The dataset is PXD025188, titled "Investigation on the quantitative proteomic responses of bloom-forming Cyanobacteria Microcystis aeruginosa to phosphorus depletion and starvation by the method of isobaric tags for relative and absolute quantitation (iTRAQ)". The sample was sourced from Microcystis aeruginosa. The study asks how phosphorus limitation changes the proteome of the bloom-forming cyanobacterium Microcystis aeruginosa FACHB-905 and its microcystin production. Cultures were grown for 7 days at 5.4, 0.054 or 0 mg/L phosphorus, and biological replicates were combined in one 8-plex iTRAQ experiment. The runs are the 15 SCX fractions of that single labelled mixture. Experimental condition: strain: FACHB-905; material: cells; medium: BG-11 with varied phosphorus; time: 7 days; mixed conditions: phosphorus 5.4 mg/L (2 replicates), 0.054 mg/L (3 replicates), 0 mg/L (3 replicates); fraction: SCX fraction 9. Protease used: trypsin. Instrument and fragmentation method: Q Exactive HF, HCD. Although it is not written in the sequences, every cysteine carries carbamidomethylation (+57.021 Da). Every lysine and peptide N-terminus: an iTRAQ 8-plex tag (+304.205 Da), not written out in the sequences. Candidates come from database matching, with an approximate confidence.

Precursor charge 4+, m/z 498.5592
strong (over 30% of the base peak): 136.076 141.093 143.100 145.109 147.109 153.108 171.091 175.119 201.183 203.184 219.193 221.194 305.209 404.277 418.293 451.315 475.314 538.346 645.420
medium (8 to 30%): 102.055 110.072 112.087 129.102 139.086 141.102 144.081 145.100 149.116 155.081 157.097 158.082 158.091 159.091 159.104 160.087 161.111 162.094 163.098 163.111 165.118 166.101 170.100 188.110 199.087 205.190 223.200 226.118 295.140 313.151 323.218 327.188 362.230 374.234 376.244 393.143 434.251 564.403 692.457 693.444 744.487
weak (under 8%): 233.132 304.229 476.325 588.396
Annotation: 451.315 y1; 538.346 y2; 404.277 b1; 475.314 b2; 588.396 b3; 645.420 b4; 744.487 b5; 374.234 y5-H2O^2+; 305.209 intact tag
Match: VALGVPGASVAAGVSK (fairly confident)
Mods: only the fixed ones; Formula: C75[13C]14H155N23[15N]2O25; Calculated mass: 1990.2036 Da; Precursor mass error: +2.0 ppm; Share of listed intensity explained: 22%; Organism: Microcystis aeruginosa; Observed mass: 1990.208 Da; Specificity: one end was not made by the enzyme; Order not shown by the fragments: P6-V14